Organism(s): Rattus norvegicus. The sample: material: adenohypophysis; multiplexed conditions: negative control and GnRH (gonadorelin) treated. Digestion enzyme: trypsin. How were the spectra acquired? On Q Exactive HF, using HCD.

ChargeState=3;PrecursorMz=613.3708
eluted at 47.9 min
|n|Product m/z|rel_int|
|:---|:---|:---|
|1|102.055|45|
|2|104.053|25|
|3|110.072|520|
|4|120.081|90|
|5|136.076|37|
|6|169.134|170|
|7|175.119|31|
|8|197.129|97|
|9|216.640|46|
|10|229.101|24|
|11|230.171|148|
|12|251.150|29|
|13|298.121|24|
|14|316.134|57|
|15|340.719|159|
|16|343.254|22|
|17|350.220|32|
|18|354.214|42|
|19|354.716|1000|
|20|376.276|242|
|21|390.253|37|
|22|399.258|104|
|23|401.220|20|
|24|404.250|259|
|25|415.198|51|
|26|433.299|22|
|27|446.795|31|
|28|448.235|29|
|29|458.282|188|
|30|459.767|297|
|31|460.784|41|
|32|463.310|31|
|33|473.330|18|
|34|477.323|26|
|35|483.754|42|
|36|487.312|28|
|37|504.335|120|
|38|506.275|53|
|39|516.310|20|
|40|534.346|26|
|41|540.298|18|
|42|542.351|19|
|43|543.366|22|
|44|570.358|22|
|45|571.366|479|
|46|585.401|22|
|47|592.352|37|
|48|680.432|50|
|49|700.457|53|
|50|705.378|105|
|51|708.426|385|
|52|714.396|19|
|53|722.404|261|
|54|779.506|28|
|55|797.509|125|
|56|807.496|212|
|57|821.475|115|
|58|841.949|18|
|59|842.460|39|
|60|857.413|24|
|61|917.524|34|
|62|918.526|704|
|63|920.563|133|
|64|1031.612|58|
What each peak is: 110.072 (imm. H), 169.134 (int. PV-CO), 197.129 (int. PV), 230.171 (whole tag), 251.150 (int. LH), 343.254 (b1), 350.220 (int. LHV), 354.716 (b4++), 376.276 (y1), 404.250 (b5++), 415.198 (int. PVW[Dioxidation]), 458.282 (b2), 459.767 (y5++), 487.312 (y2-NH3), 504.335 (y2), 516.310 (y6++), 543.366 (a3), 571.366 (b3), 680.432 (a4), 705.378 (y3-NH3), 708.426 (b4), 722.404 (y3), 807.496 (b5), 821.475 (y4), 918.526 (y5), 1031.612 (y6)
Best candidate: [TMT6plex]-LDLHVIPVW[Dioxidation]QK[TMT6plex] 0.90
Mods: a TMT 6/10/11-plex tag on the N-terminus, dioxidation on W9 and a TMT 6/10/11-plex tag on K11 | Share of listed intensity explained: 77%